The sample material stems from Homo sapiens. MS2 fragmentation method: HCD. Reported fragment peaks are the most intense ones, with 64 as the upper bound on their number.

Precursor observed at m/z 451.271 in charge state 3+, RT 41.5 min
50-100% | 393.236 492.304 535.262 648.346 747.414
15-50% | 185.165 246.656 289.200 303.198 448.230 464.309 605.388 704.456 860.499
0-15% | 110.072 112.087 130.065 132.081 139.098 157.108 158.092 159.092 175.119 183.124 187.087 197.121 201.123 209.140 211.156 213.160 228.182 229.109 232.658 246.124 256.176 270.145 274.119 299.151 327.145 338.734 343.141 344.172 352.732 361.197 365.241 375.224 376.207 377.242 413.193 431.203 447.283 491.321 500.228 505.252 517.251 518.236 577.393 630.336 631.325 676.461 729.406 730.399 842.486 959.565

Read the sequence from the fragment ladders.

For precursor m/z 451.271 and charge 3+: neutral mass 1350.791 Da.

Take water plus a proton (19.018) as the start and read the y series from the C-terminus:
y1 175.119: +156.101 = R
y2 361.197: +186.078 = W
y3 448.230: +87.033 = S
y4 535.262: +87.032 = S
y5 648.346: +113.084 = L/I
y6 747.414: +99.068 = V
y7 860.499: +113.085 = L/I
y8 959.565: +99.066 = V
From the last y ion up to MH+: 392.23 = a gap of unknown composition

b ions: N-terminus first, starting mass one proton (1.007):
b2 256.176: +255.169 = a gap that fits R + V (order open)
b3 393.236: +137.060 = H
b4 492.304: +99.068 = V
b5 605.388: +113.084 = L/I
b6 704.456: +99.068 = V

The steps fix <gap 255.169>HVLVLSSWR, where a mass stands for residues that they leave open. Any L could be I.

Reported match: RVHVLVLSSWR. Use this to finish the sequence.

255.169: RV, 255.170 by calculation
Calculated mass 1350.788 Da; observed 1350.791 Da.

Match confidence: firm, 99%
Peak assignments:
  110.072 imm(H)
  112.087 imm(R-NH3)
  157.108 y1-H2O
  158.092 y1-NH3
  159.092 imm(W)
  175.119 y1
  185.165 internal-VL-CO
  197.121 b3 2+
  201.123 internal-LS
  213.160 internal-VL
  228.182 a2
  246.124 internal-SW-CO
  246.656 b4 2+
  256.176 b2
  274.119 internal-SW
  303.198 b5 2+
  344.172 y2-NH3
  352.732 b6 2+
  361.197 y2
  365.241 a3
  375.224 b3-H2O
  376.207 b3-NH3
  393.236 b3
  431.203 y3-NH3
  448.230 y3
  464.309 a4
  492.304 b4
  517.251 y4-H2O
  518.236 y4-NH3
  535.262 y4
  577.393 a5
  605.388 b5
  630.336 y5-H2O
  631.325 y5-NH3
  648.346 y5
  676.461 a6
  704.456 b6
  729.406 y6-H2O
  747.414 y6
  842.486 y7-H2O
  860.499 y7
  959.565 y8